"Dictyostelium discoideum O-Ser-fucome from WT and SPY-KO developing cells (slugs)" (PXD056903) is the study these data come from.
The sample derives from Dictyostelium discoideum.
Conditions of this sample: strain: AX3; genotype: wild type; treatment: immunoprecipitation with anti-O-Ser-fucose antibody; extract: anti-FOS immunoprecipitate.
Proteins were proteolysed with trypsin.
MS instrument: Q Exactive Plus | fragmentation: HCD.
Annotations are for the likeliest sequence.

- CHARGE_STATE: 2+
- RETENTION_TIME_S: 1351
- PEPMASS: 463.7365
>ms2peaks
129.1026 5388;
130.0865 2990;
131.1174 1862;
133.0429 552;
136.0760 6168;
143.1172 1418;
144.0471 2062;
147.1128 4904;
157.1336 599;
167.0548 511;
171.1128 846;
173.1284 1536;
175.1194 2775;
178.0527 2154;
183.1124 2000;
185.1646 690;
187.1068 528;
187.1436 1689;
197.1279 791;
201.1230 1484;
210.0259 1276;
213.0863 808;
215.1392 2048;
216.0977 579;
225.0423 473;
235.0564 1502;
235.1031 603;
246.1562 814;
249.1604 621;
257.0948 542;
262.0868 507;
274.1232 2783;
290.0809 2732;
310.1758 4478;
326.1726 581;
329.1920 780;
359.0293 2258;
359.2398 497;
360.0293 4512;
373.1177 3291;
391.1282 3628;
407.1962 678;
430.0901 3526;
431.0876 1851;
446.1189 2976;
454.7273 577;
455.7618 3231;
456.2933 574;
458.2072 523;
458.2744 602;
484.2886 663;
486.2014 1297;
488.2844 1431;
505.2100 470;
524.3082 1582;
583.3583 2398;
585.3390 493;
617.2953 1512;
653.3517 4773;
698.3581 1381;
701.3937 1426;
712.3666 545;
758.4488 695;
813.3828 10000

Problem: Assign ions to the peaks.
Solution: 813.3828 = y6, 136.0760 = imm Y, 129.1026 = y1-H2O, 147.1128 = y1, 653.3517 = y5, 310.1758 = y2, 391.1282 = int C[Carbamidomethyl]ET, 373.1177 = int C[Carbamidomethyl]ET-H2O, 130.0865 = y1-NH3, 274.1232 = b2, 524.3082 = y4, 617.2953 = b5, 486.2014 = b4-H2O, 407.1962 = y6²⁺, 454.7273 = parent-H2O²⁺, 133.0429 = imm C(cam)

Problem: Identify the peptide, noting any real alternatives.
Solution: IC[Carbamidomethyl]ETIYK
Match probability: 99%

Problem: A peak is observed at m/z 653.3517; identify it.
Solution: m/z 653.3517: y5, the last 5 residues (ETIYK), charge 1+.